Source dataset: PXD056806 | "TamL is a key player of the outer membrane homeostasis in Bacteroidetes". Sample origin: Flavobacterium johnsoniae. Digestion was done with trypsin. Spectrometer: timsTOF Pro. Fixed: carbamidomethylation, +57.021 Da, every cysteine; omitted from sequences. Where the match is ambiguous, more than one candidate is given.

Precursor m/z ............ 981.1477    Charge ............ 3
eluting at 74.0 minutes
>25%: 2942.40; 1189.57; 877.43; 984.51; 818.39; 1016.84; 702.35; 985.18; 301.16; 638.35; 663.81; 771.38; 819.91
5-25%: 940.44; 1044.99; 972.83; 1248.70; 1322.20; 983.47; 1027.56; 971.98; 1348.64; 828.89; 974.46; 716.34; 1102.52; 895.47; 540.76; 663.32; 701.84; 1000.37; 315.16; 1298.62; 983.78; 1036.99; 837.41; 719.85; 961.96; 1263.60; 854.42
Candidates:
1. RGTFYTDGQALDITNVSTFTDGYAVTK, 90%
Error: +2.4 ppm
Explained intensity: 27%
Backbone bonds with an ion: 7 of 26
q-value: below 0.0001
Organism: Flavobacterium johnsoniae
Observed mass: 2940.421 Da
Residues the ladder does not order: R1-D12, N15-V16, T18-F19, T20-D21, G22-K27
Peak labels: y6 638.35 | b12++ 663.32 | y13++ 701.84 | b13++ 719.85 | b15-H2O++ 818.39 | y8-NH3 837.41 | y8 854.42 | b18-H2O++ 961.96 | y9-H2O 983.47 | y10 1102.52 | y11 1189.57